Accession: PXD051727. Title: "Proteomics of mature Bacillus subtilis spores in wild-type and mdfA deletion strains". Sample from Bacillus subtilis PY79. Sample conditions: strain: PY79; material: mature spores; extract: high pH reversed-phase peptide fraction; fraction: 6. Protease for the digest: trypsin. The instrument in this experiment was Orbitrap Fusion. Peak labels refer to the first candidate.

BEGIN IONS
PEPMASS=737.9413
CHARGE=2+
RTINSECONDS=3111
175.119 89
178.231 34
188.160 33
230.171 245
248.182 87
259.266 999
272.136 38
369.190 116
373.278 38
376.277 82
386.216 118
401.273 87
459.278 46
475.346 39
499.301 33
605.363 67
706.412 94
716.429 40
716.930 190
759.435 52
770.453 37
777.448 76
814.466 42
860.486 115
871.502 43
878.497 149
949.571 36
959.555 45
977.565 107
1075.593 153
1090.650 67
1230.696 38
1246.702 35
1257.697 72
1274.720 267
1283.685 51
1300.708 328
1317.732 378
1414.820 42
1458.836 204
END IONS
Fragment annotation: y1 +K[TMT6plex] 376.277, y2 +V 475.346, b2 +[TMT6plex]-TQ 459.278, b5 +VQQ 814.466, cleaved tag 230.171
Top candidate: [TMT6plex]-TQVQQWVK[TMT6plex]
Certainty: 90%
Alternatives: none close
Mods: a TMT 6/10/11-plex tag on the N-terminus and a TMT 6/10/11-plex tag on K8; Chemical formula: C62[13C]8H113N15[15N]2O17; Theoretical neutral mass: 1473.8709 Da; Precursor mass error: -2.0 ppm; Bond coverage: 4 of 7; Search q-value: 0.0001; Protein's organism: Bacillus subtilis; Neutral mass: 1473.868 Da; Order taken from the database: T1-Q2, V3-Q5